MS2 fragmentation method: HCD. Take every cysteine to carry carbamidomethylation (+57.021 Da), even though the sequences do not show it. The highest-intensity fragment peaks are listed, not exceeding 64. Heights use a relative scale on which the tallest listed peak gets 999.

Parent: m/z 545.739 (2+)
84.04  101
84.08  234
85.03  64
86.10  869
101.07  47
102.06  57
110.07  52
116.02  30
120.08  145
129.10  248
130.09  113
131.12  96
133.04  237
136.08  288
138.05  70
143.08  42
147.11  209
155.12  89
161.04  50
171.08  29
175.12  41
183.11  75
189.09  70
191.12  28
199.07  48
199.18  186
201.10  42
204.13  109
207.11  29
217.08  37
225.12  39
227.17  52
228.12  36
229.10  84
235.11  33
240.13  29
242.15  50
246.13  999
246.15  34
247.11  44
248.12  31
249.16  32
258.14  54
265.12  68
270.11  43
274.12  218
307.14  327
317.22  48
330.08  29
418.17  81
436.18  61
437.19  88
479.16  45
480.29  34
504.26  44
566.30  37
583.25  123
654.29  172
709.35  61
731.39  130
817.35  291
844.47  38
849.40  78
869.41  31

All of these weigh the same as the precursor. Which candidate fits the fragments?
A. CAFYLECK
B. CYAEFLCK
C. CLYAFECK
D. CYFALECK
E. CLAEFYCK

It's C: CLYAFECK.

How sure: 0.99
Annotation: a2 (246.13); immonium L/I (86.10); y2 (307.14); y6 (817.35); immonium Y (136.08); y1-H2O (129.10); a1 (133.04); immonium K-NH3 (84.08); b2 (274.12); y1 (147.11); y5 (654.29); immonium F (120.08); y4 (583.25); y1-NH3 (130.09); immonium E-H2O (84.04); b3 (437.19); y3-H2O (418.17); y3 (436.18); immonium E (102.06); YA internal (235.11); YA-CO internal (207.11)